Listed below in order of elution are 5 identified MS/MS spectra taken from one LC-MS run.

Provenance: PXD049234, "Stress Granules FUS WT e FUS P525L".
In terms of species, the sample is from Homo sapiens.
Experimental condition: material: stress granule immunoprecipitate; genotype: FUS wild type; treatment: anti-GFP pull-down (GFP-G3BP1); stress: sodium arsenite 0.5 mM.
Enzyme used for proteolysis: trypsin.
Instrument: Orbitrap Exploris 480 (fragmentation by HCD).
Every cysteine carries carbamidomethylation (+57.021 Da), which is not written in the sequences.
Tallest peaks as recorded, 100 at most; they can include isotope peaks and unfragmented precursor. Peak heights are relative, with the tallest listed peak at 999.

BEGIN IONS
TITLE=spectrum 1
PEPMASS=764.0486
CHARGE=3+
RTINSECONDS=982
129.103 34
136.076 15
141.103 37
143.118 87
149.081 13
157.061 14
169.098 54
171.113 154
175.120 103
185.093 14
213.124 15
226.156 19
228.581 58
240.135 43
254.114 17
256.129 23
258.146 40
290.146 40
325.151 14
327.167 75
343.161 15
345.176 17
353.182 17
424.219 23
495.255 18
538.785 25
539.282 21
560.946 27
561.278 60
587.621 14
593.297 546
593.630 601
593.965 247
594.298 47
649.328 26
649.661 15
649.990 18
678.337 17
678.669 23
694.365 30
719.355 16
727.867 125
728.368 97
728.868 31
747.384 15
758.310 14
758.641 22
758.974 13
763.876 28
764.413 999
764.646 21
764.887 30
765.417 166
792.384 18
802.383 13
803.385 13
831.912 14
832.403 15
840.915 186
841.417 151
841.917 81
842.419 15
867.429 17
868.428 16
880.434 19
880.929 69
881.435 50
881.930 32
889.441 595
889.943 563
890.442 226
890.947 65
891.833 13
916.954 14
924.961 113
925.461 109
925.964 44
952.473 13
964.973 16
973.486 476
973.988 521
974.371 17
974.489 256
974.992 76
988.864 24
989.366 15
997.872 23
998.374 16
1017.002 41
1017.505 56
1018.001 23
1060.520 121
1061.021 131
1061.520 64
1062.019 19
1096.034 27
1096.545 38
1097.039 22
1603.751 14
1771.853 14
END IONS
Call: VASSPAPPEGPSHPREPSTPHR [near certain, 99%]
Precursor mass error: -0.5 ppm | Matched intensity: 61% | Bonds covered: 12 of 21 | Organism: Homo sapiens
Annotation: 141.103 [PA-CO internal] | 143.118 [a2] | 169.098 [PA internal] | 171.113 [b2] | 175.120 [y1] | 185.093 [SP internal] | 240.135 [b3-H2O] | 256.129 [SPA internal] | 258.146 [b3] | 327.167 [b4-H2O] | 343.161 [ASSP internal] | 345.176 [b4] | 353.182 [SPAP internal] | 424.219 [b5-H2O] | 495.255 [b6-H2O] | 538.785 [y9++] | 539.282 [y9++ iso1] | 678.337 [y19+++] | 678.669 [y19+++ iso1] | 694.365 [y6] | 719.355 [y13-NH3++] | 727.867 [y13++] | 728.368 [y13++ iso1] | 728.868 [y13++ iso2] | 792.384 [y14++] | 831.912 [y15-H2O++] | 832.403 [y15-NH3++] | 840.915 [y15++] | 841.417 [y15++ iso1] | 841.917 [y15++ iso2] | 842.419 [y15++ iso3] | 880.434 [y16-H2O++] | 880.929 [y16-NH3++] | 881.435 [y16-NH3++ iso1] | 881.930 [y16-NH3++ iso2] | 889.441 [y16++] | 889.943 [y16++ iso1] | 890.442 [y16++ iso2] | 890.947 [y16++ iso3] | 924.961 [y17++] | 925.461 [y17++ iso1] | 925.964 [y17++ iso2] | 964.973 [y18-NH3++] | 973.486 [y18++] | 973.988 [y18++ iso1] | 974.489 [y18++ iso2] | 974.992 [y18++ iso3] | 1017.002 [y19++] | 1017.505 [y19++ iso1] | 1018.001 [y19++ iso2] | 1060.520 [y20++] | 1061.021 [y20++ iso1] | 1061.520 [y20++ iso2] | 1062.019 [y20++ iso3] | 1096.034 [y21++] | 1096.545 [y21++ iso1] | 1097.039 [y21++ iso2]

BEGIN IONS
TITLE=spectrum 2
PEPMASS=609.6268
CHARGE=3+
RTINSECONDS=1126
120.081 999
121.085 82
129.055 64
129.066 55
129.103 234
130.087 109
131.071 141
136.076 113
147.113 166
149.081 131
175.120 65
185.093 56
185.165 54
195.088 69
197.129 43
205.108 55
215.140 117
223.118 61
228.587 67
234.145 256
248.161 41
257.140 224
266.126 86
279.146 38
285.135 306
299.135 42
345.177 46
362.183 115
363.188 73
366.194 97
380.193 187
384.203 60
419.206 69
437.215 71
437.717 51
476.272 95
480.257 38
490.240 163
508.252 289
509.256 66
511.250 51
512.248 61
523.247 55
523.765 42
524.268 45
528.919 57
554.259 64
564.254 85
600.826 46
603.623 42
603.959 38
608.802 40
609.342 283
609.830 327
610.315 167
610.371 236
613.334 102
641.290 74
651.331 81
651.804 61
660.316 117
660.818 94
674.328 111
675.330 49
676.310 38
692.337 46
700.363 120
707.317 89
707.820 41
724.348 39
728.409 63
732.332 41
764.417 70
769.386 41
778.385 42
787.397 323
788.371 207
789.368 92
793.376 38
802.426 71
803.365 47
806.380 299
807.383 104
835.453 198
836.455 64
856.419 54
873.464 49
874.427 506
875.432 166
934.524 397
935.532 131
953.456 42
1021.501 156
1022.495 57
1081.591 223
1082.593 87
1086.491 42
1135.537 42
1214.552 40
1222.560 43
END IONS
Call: EIHGAPSNFSSSHLESK [near certain, 99%]
Precursor mass error: -0.5 ppm | Matched intensity: 58% | Bonds covered: 14 of 16 | Organism: Homo sapiens
Annotation: 120.081 [imm F] | 121.085 [imm F iso1] | 129.066 [GA internal] | 129.103 [y1-H2O] | 130.087 [y1-NH3] | 147.113 [y1] | 185.093 [PS internal] | 195.088 [HG internal] | 215.140 [a2] | 234.145 [y2] | 266.126 [HGA internal] | 299.135 [PSN internal] | 345.177 [y3-H2O] | 362.183 [b3-H2O] | 380.193 [b3] | 419.206 [b4-H2O] | 437.215 [b4] | 476.272 [y4] | 480.257 [a5] | 490.240 [b5-H2O] | 508.252 [b5] | 509.256 [b5 iso1] | 511.250 [y9++] | 528.919 [y15+++] | 564.254 [b11++] | 603.623 [prec-H2O+++] | 603.959 [prec-H2O+++ iso1] | 613.334 [y5] | 651.804 [y12-NH3++] | 660.316 [y12++] | 660.818 [y12++ iso1] | 674.328 [b7-H2O] | 675.330 [b7-H2O iso1] | 676.310 [b13++] | 692.337 [b7] | 700.363 [y6] | 724.348 [y14++] | 769.386 [y7-H2O] | 778.385 [a8] | 787.397 [y7] | 788.371 [b8-H2O] | 789.368 [b8-H2O iso1] | 806.380 [b8] | 807.383 [b8 iso1] | 856.419 [y8-H2O] | 874.427 [y8] | 875.432 [y8 iso1] | 953.456 [b9] | 1021.501 [y9] | 1022.495 [y9 iso1] | 1135.537 [y10] | 1214.552 [b12] | 1222.560 [y11]

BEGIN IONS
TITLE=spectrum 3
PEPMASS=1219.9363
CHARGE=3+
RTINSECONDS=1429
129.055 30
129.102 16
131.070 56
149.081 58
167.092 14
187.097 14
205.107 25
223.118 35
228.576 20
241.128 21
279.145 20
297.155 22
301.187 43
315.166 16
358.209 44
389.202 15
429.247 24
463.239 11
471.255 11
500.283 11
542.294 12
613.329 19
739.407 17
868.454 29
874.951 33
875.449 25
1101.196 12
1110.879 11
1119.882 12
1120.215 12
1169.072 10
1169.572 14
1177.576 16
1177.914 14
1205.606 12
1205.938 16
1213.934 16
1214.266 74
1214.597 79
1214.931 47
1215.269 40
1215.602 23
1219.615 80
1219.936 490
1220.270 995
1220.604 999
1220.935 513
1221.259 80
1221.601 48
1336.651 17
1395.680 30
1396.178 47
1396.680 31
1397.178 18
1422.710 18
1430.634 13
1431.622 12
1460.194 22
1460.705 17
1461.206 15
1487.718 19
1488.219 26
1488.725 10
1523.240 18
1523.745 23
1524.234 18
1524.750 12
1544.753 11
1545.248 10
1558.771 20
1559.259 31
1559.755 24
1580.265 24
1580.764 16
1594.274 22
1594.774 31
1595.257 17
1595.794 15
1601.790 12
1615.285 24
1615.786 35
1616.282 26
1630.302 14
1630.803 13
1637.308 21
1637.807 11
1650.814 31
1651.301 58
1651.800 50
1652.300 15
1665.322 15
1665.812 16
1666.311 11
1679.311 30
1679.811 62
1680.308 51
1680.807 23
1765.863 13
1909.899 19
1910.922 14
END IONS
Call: KAEAAAAAMATPARPGEAEDAAERPLQDEPAAAAGPGK [near certain, 99%]
Precursor mass error: +0.5 ppm | Matched intensity: 79% | Bonds covered: 13 of 37 | Organism: Homo sapiens
Annotation: 129.102 [y1-H2O] | 297.155 [AAGP internal] | 301.187 [y3] | 358.209 [y4] | 429.247 [y5] | 471.255 [b5] | 500.283 [y6] | 542.294 [b6] | 613.329 [b7] | 739.407 [y9] | 868.454 [y10] | 874.951 [y18++] | 875.449 [y18++ iso1] | 1169.072 [b24++] | 1169.572 [b24++ iso1] | 1213.934 [prec-H2O+++] | 1214.266 [prec-NH3+++] | 1214.597 [prec-NH3+++ iso1] | 1214.931 [prec-NH3+++ iso2] | 1215.269 [prec-NH3+++ iso3] | 1219.936 [prec+++] | 1220.270 [prec+++ iso1] | 1220.604 [prec+++ iso2] | 1220.935 [prec+++ iso3] | 1395.680 [b28++] | 1396.178 [b28++ iso1] | 1396.680 [b28++ iso2] | 1397.178 [b28++ iso3] | 1460.194 [b29++] | 1460.705 [b29++ iso1] | 1461.206 [b29++ iso2] | 1487.718 [y30++] | 1488.219 [y30++ iso1] | 1488.725 [y30++ iso2] | 1523.240 [y31++] | 1523.745 [y31++ iso1] | 1524.234 [y31++ iso2] | 1558.771 [y32++] | 1594.274 [y33++] | 1594.774 [y33++ iso1] | 1615.285 [b33++] | 1615.786 [b33++ iso1] | 1616.282 [b33++ iso2] | 1650.814 [b34++] | 1665.322 [y35++] | 1665.812 [y35++ iso1] | 1666.311 [y35++ iso2] | 1679.311 [b35++] | 1679.811 [b35++ iso1] | 1680.308 [b35++ iso2] | 1680.807 [b35++ iso3] | 1909.899 [b20]

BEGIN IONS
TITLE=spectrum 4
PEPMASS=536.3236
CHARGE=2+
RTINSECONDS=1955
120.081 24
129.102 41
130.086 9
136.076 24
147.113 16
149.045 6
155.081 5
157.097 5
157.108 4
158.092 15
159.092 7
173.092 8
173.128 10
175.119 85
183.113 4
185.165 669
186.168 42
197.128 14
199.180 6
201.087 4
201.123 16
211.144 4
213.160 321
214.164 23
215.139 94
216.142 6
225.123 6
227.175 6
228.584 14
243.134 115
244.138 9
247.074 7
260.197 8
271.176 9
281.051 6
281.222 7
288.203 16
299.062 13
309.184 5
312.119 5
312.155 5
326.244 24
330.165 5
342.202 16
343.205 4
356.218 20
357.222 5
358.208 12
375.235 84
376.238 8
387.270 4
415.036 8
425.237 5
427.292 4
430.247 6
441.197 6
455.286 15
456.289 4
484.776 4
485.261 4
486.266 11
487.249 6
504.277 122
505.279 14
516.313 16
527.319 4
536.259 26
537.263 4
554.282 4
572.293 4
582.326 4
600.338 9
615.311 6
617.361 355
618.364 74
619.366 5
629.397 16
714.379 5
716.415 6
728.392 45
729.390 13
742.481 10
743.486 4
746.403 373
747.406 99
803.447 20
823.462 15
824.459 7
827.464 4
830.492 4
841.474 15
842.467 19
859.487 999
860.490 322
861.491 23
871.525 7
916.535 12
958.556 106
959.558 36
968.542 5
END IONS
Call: LVLELESLR [near certain, 99%]
Precursor mass error: -0.9 ppm | Matched intensity: 91% | Bonds covered: 8 of 8 | Organism: Homo sapiens
Annotation: 157.108 [y1-H2O] | 158.092 [y1-NH3] | 173.128 [SL-CO internal] | 175.119 [y1] | 183.113 [SL-H2O internal] | 185.165 [a2] | 186.168 [a2 iso1] | 201.123 [SL internal] | 213.160 [b2] | 214.164 [b2 iso1] | 215.139 [LE-CO internal] | 216.142 [LE-CO internal iso1] | 225.123 [LE-H2O internal] | 243.134 [LE internal] | 244.138 [LE internal iso1] | 271.176 [y2-NH3] | 288.203 [y2] | 309.184 [y5++] | 312.155 [LES-H2O internal] | 326.244 [b3] | 330.165 [LES internal] | 342.202 [VLE internal] | 343.205 [VLE internal iso1] | 356.218 [LEL internal] | 357.222 [y3-H2O] | 358.208 [y3-NH3] | 375.235 [y3] | 376.238 [y3 iso1] | 427.292 [a4] | 430.247 [y7++] | 455.286 [b4] | 456.289 [b4 iso1] | 485.261 [LELE internal] | 486.266 [y4-H2O] | 487.249 [y4-NH3] | 504.277 [y4] | 505.279 [y4 iso1] | 527.319 [prec-H2O++] | 600.338 [y5-NH3] | 617.361 [y5] | 618.364 [y5 iso1] | 619.366 [y5 iso2] | 728.392 [y6-H2O] | 729.390 [y6-H2O iso1] | 746.403 [y6] | 747.406 [y6 iso1] | 841.474 [y7-H2O] | 842.467 [y7-NH3] | 859.487 [y7] | 860.490 [y7 iso1] | 861.491 [y7 iso2] | 958.556 [y8] | 959.558 [y8 iso1]

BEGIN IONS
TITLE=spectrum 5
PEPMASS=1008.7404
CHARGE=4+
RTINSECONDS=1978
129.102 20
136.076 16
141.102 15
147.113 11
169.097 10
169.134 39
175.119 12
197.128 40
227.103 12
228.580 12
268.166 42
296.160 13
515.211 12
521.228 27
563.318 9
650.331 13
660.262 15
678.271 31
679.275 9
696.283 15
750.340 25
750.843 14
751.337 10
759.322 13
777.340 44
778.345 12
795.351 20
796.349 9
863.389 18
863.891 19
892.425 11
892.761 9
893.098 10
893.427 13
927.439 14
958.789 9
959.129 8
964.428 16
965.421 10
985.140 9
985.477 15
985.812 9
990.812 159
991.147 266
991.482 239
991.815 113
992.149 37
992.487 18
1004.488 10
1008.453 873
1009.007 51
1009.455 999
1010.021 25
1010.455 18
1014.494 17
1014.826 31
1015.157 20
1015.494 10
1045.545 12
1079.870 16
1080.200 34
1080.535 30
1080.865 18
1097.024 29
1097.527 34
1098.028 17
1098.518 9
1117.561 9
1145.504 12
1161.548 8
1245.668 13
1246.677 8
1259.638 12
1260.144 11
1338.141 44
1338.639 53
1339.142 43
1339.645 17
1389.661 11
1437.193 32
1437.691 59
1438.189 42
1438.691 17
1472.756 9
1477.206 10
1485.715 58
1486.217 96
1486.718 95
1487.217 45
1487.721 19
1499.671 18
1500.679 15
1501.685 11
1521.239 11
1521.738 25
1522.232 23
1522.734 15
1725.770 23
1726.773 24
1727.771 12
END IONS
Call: GSESATYVPVAPPTPAWQPEIKPEPAWHDQDETSSVK [near certain, 99%]
Precursor mass error: +2.5 ppm | Matched intensity: 51% | Bonds covered: 13 of 36 | Organism: Homo sapiens
Annotation: 129.102 [y1-H2O] | 136.076 [imm Y] | 141.102 [AP-CO internal] | 147.113 [y1] | 169.097 [AP internal] | 169.134 [VP-CO internal] | 197.128 [VP internal] | 227.103 [PE internal] | 268.166 [PVA internal] | 296.160 [PPT internal] | 515.211 [b6-H2O] | 563.318 [PVAPPT internal] | 650.331 [y6] | 678.271 [b7-H2O] | 679.275 [b7-H2O iso1] | 696.283 [b7] | 750.340 [y13++] | 750.843 [y13++ iso1] | 777.340 [b8-H2O] | 778.345 [b8-H2O iso1] | 795.351 [b8] | 796.349 [b8 iso1] | 863.389 [y15++] | 863.891 [y15++ iso1] | 892.425 [y23+++] | 892.761 [y23+++ iso1] | 893.098 [y23+++ iso2] | 893.427 [y23+++ iso3] | 927.439 [y16++] | 990.812 [y26+++] | 991.147 [y26+++ iso1] | 991.482 [y26+++ iso2] | 991.815 [y26+++ iso3] | 1004.488 [prec-NH3++++] | 1014.494 [y27+++] | 1014.826 [y27+++ iso1] | 1015.157 [y27+++ iso2] | 1015.494 [y27+++ iso3] | 1079.870 [y29+++] | 1080.200 [y29+++ iso1] | 1080.535 [y29+++ iso2] | 1080.865 [y29+++ iso3] | 1097.024 [y19++] | 1097.527 [y19++ iso1] | 1098.028 [y19++ iso2] | 1145.504 [y10] | 1338.141 [y23++] | 1338.639 [y23++ iso1] | 1339.142 [y23++ iso2] | 1339.645 [y23++ iso3] | 1437.193 [y25++] | 1437.691 [y25++ iso1] | 1438.189 [y25++ iso2] | 1438.691 [y25++ iso3] | 1477.206 [y26-NH3++] | 1485.715 [y26++] | 1486.217 [y26++ iso1] | 1486.718 [y26++ iso2] | 1487.217 [y26++ iso3] | 1499.671 [y13] | 1500.679 [y13 iso1] | 1501.685 [y13 iso2] | 1521.239 [y27++] | 1521.738 [y27++ iso1] | 1522.232 [y27++ iso2] | 1522.734 [y27++ iso3] | 1725.770 [y15] | 1726.773 [y15 iso1] | 1727.771 [y15 iso2]